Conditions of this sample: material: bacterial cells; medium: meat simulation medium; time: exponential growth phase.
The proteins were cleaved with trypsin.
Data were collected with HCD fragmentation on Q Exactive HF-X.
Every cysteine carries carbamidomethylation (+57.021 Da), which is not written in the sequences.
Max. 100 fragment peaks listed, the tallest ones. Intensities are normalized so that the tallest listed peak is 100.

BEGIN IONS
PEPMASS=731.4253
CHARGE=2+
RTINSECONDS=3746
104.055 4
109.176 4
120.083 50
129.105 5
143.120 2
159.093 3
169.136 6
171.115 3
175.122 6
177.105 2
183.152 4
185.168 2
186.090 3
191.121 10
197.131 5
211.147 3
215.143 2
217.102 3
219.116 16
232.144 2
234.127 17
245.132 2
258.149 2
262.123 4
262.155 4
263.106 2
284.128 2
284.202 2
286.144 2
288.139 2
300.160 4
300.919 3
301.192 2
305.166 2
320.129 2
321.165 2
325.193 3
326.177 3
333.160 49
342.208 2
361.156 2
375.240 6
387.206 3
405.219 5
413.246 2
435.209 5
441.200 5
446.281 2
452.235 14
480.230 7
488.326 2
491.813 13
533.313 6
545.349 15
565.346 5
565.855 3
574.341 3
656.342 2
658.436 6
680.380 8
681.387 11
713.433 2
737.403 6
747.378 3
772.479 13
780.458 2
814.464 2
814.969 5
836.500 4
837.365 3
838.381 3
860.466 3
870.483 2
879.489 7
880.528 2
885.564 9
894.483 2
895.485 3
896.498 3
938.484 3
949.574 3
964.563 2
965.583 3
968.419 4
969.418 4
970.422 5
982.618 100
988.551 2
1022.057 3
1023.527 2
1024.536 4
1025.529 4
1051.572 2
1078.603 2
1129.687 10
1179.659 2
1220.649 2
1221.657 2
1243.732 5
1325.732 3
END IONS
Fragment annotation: 175.12 y1 +R; 262.16 y2 +S; 375.24 y3 +L; 488.33 y4 +I; 545.35 y5 +G; 658.44 y6 +I; 772.48 y7 +N; 885.56 y8 +I; 982.62 y9 +P; 491.81 y9^2; 1129.69 y10 +F; 565.35 y10^2; 1243.73 y11 +N; 219.12 b2 +FA; 333.16 b3 +N; 480.23 b4 +F; 965.58 y9-NH3; 191.12 a2; 305.17 a3; 452.24 a4; 183.15 int PI-CO; 186.09 int AN; 211.15 int PI; 234.13 int NF-CO; 245.13 int FP; 262.12 int NF; 325.19 int PIN; 120.08 imm. F
Possible identities:
  FANFPINIGILSR - very high
Mods: none; Cleavages seen: 11 of 12; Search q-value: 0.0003; Stretches of unproven order: F1-A2
Probably mixed in: GLLTELVYGTIQR [z=2] - 171.12 b2; 284.20 b3; 574.34 y5; 737.40 y6; 1078.60 y9; 1179.66 y10